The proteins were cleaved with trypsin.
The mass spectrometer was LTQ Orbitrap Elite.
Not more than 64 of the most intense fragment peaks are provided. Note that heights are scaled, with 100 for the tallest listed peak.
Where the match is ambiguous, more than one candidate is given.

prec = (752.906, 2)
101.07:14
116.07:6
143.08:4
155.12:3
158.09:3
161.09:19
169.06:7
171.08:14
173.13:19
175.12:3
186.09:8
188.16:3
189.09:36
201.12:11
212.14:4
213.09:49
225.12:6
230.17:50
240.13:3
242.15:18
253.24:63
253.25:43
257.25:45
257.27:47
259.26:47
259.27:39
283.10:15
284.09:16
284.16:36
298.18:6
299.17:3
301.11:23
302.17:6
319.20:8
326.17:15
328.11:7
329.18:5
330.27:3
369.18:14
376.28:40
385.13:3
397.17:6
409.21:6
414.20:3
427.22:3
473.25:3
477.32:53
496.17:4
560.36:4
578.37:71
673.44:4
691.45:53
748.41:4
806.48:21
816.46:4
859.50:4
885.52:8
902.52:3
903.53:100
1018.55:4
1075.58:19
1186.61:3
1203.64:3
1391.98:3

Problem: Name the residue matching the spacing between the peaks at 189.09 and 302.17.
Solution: Observed 113.08, residue mass 113.08, matched to leucine or isoleucine (L/I).

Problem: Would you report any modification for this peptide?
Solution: Affirmative: a TMT 6/10/11-plex tag on K12.

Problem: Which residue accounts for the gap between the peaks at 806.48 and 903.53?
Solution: The peaks are 97.05 apart, matching proline (P) with residue mass 97.05.

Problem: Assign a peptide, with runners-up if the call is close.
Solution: TSLQGDPDLTTK(tmt) 99%

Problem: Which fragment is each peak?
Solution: immonium Q = 101.07, internal QG-CO = 158.09, a2 = 161.09, b2-H2O = 171.08, internal SL-CO = 173.13, internal QG = 186.09, b2 = 189.09, internal SL = 201.12, internal DP = 213.09, tag ion = 230.17, internal LQ = 242.15, b3-H2O = 284.16, internal LQG = 299.17, internal QGD = 301.11, b3 = 302.17, internal PDL = 326.17, internal DPD = 328.11, internal SLQ = 329.18, y1 = 376.28, internal GDPD = 385.13, internal LQGD = 414.20, internal PDLT = 427.22, y2 = 477.32, y3-H2O = 560.36, y3 = 578.37, y4-H2O = 673.44, y4 = 691.45, y5 = 806.48, y6-H2O = 885.52, y6 = 903.53, y7 = 1018.55, y8 = 1075.58, y9-NH3 = 1186.61, y9 = 1203.64

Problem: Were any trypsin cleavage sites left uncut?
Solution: There are none.